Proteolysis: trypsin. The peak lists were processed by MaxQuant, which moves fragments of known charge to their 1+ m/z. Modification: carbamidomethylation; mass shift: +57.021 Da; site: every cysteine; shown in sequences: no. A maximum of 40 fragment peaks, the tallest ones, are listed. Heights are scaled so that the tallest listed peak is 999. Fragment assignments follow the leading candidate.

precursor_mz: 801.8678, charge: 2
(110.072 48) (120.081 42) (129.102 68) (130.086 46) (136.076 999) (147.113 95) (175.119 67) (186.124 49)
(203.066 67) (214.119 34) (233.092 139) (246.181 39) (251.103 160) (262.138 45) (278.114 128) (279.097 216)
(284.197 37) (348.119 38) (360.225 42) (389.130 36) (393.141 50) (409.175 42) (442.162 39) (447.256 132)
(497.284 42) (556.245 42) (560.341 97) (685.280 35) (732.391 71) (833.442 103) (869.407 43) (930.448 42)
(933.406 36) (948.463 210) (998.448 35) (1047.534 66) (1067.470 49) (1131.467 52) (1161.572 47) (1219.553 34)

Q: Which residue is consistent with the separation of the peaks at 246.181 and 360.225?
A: The distance between the peaks is 114.044, which fits the residue mass of asparagine (N), 114.043.

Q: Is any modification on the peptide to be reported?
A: No reportable modification.

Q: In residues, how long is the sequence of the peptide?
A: 14 residues in total.

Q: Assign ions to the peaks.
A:
147.11,y1 +K
246.18,y2 +V
360.23,y3 +N
447.26,y4 +S
560.34,y5 +I
732.39,y7 +GD
833.44,y8 +T
948.46,y9 +D
1047.53,y10 +V
1161.57,y11 +N
279.10,b2 +YD
442.16,b3 +Y
129.10,y1-H2O
130.09,y1-NH3
930.45,y9-H2O
251.10,a2
186.12,internal NV-CO
214.12,internal NV
278.11,internal YN
389.13,internal DTGD
393.14,internal DYN
136.08,imm Y

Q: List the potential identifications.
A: YDYNVDTGDISNVK
Conf.: very high, 99%

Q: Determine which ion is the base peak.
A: At m/z 136.076 the ion is imm Y, which denotes the immonium ion of tyrosine.

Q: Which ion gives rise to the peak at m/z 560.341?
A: The ion y5 accounts for m/z 560.341: the last 5 residues (ISNVK), charge 1+.